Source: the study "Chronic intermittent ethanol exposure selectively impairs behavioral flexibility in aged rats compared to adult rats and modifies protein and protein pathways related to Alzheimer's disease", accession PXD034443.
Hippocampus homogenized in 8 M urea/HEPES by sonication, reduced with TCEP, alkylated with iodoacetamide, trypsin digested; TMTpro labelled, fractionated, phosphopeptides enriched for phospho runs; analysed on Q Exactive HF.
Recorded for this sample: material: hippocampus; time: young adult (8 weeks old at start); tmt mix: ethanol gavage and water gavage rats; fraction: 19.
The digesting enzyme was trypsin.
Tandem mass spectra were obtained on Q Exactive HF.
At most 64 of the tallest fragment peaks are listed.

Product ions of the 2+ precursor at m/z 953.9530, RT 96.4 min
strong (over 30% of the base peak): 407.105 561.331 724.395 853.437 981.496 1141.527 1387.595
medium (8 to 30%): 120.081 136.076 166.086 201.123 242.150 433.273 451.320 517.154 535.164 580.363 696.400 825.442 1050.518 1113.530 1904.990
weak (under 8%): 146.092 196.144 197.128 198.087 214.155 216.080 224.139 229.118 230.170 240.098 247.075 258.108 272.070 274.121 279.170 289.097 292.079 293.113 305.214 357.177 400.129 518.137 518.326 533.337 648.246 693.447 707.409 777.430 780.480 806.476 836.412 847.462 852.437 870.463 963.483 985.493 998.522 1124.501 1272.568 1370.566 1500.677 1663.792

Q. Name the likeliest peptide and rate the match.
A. [+304.2071]-QQYEQC[+57.0215]MDLQLF [0.99]

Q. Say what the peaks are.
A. 120.08 = imm. F | 136.08 = imm. Y | 166.09 = y1 | 201.12 = int. DL-CO | 214.16 = int. LQ-CO | 229.12 = int. DL | 240.10 = int. EQ-H2O | 242.15 = int. LQ | 247.08 = int. MD | 258.11 = int. EQ | 279.17 = y2 | 289.10 = int. QC[+57.0215] | 292.08 = int. C[+57.0215]M | 293.11 = int. YE | 305.21 = cleaved tag | 357.18 = int. DLQ | 407.11 = int. C[+57.0215]MD | 433.27 = b1 | 533.34 = a2 | 535.16 = int. QC[+57.0215]MD | 561.33 = b2 | 696.40 = a3 | 724.40 = b3 | 825.44 = a4 | 836.41 = b4-NH3 | 853.44 = b4 | 963.48 = b5-H2O | 981.50 = b5 | 1113.53 = a6 | 1124.50 = b6-NH3 | 1141.53 = b6 | 1272.57 = b7 | 1370.57 = b8-NH3 | 1387.60 = b8 | 1500.68 = b9

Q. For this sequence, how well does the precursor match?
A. Expected m/z 953.9536; deviation -0.6 ppm.